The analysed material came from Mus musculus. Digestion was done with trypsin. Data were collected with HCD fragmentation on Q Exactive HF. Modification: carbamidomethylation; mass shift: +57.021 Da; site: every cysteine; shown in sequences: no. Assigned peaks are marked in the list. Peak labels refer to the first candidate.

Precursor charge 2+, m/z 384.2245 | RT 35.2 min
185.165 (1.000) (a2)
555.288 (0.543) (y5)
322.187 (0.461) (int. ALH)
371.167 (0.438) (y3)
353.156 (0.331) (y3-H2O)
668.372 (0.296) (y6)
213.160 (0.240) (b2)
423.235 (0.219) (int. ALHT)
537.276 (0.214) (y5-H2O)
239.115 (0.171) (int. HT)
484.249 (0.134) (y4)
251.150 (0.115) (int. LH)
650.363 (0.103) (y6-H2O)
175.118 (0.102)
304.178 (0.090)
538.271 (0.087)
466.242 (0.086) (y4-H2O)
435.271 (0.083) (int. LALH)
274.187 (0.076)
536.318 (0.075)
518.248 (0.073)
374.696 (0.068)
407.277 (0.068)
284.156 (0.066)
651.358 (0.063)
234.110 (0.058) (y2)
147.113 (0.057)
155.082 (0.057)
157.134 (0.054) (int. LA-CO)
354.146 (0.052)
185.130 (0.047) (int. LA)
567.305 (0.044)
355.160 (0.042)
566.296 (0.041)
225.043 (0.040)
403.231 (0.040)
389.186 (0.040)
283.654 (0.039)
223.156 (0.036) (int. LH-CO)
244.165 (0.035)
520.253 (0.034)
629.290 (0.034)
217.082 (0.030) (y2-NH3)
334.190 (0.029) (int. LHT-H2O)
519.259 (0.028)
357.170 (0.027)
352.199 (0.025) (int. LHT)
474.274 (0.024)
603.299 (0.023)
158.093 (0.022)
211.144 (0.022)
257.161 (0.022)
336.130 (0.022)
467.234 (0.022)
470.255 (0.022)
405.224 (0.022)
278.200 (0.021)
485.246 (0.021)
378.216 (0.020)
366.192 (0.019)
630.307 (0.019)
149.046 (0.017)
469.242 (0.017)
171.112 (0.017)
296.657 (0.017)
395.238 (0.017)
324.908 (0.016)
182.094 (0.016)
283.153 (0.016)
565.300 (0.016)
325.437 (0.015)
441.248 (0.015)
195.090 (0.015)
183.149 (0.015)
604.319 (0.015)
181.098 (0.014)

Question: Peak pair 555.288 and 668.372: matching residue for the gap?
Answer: The separation is 113.084, consistent with leucine or isoleucine (L/I) at residue mass 113.084.

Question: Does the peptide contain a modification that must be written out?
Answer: Modifications to report: none.

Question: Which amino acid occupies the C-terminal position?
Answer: Residue: asparagine (N).

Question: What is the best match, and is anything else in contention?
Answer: VLALHTN
Posterior probability: 99%

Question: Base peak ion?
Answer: The ion a2 accounts for m/z 185.165: the first 2 residues (VL), charge 1+, minus CO.

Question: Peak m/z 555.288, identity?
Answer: The peak at m/z 555.288 comes from y5, that is, the last 5 residues (ALHTN), charge 1+.

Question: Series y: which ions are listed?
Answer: y2, y3, y4, y5 and y6.

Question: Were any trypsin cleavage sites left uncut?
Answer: None were missed.